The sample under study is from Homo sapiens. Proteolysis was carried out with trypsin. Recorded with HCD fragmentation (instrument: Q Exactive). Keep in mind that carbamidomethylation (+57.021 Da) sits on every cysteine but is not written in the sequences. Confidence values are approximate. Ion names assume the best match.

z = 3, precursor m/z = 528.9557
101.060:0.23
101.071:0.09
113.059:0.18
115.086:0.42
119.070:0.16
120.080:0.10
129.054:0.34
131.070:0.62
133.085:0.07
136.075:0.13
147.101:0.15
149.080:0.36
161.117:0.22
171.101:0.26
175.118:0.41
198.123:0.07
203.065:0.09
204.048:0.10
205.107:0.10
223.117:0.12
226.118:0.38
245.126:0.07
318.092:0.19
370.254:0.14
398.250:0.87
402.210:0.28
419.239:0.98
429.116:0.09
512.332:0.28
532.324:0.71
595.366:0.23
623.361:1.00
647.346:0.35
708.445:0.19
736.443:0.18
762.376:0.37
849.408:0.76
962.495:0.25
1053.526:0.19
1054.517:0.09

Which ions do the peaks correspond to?
y1 (175.118) | y3 (419.239) | y4 (532.324) | y5 (647.346) | y6 (762.376) | y7 (849.408) | y8 (962.495) | b4 (398.250) | b6 (623.361) | b7 (736.443) | b10 (1053.526) | y3-17 (402.210) | a4 (370.254) | a6 (595.366) | a7 (708.445) | internal PQ-28 (198.123) | internal SD (203.065) | internal PQ (226.118) | internal PF (245.126) | internal SDD (318.092) | imm. Q (101.071) | imm. F (120.080)

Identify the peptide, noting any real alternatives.
- GRALPQLSDDIPFR (99%)

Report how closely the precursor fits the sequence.
Theoretical m/z = 528.9546, thus error = +2.1 ppm.

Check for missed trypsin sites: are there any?
Yes, 1: after R2.

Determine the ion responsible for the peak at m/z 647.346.
m/z 647.346 corresponds to y5, i.e. the last 5 residues (DIPFR), charge 1+.